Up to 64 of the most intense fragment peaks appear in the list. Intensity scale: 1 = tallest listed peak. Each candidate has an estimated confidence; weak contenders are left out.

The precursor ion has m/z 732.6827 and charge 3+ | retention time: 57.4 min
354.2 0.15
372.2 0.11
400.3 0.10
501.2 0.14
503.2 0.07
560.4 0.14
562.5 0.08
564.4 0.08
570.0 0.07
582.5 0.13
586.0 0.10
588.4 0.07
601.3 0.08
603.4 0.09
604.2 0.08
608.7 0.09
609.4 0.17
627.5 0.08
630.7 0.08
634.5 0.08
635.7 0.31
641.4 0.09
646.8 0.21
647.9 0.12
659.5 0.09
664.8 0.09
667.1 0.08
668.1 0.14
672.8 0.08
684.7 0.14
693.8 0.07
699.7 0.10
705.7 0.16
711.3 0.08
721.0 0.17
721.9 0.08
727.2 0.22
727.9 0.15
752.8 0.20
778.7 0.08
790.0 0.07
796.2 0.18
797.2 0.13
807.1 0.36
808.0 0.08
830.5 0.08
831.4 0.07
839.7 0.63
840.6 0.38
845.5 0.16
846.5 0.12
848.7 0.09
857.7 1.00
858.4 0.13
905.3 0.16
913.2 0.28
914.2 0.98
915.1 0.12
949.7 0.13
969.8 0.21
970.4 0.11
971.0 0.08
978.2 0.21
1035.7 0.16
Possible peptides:
  EELM[+15.9949]SSDLEETAGSTSIPKR | strong
Mods: oxidation on M4 | Molecular formula: C89H150N24O38S | Error: -0.0 ppm | Bond coverage: 6 of 19 | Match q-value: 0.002 | Protein: Nucleolar protein 56 (NOP56, O00567) | Location: 515-534 | Organism: Homo sapiens | Precursor neutral mass: 2195.026 Da | Residues whose order the peaks leave open: S6-A12, G13-I17, P18-R20
Peak assignments: b3-H2O (354.2), b3 (372.2), y3 (400.3), b15-H2O++ (790.0), y15++ (796.2), y16-H2O++ (830.5), y16++ (839.7), y8 (845.5), y17++ (913.2), y18++ (969.8)

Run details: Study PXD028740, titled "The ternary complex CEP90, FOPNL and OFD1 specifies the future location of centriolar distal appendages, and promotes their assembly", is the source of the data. Taxon: Homo sapiens. Recorded for this sample: strain: HEK293 Flp-In T-REx; material: centrosome-nucleus complexes; extract: streptavidin pull-down (BioID). The protein sample was treated with trypsin for digestion. The instrument was Orbitrap Fusion, and the fragmentation method was CID. The fragment scans are low resolution (about ±0.5 m/z).